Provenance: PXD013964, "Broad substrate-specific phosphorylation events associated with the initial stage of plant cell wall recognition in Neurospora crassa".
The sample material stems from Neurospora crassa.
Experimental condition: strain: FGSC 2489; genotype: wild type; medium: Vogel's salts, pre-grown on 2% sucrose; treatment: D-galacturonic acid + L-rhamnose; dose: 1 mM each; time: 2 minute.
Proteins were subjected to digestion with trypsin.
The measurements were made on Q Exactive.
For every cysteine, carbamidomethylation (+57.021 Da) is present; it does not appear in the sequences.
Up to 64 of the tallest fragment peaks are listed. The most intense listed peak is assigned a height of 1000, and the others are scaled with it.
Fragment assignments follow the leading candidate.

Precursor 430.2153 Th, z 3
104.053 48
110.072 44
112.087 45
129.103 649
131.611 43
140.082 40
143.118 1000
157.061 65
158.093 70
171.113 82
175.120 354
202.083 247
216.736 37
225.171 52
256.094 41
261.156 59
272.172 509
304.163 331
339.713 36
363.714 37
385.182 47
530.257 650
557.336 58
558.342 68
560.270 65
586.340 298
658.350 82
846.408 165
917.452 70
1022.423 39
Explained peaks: M immonium 104.053 | R-NH3 immonium 112.087 | a2+ 143.118 | y1-NH3+ 158.093 | b2+ 171.113 | y1+ 175.120 | internal SN 202.083 | y2+ 304.163 | y4+ 530.257 | y5+ 658.350 | y7+ 846.408 | y8+ 917.452
ID: GISNAGMKPEER (confidence 99%)
Precursor error: -0.0 ppm
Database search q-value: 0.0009
Source protein: Probable pyridoxal 5'-phosphate synthase subunit pdx-1 (pdx-1, Q9C1K6)
Position in protein: 291-302
Measured neutral mass: 1287.624 Da
Order taken from the database: G1-I2, S3-N4, G6-M7, P9-E10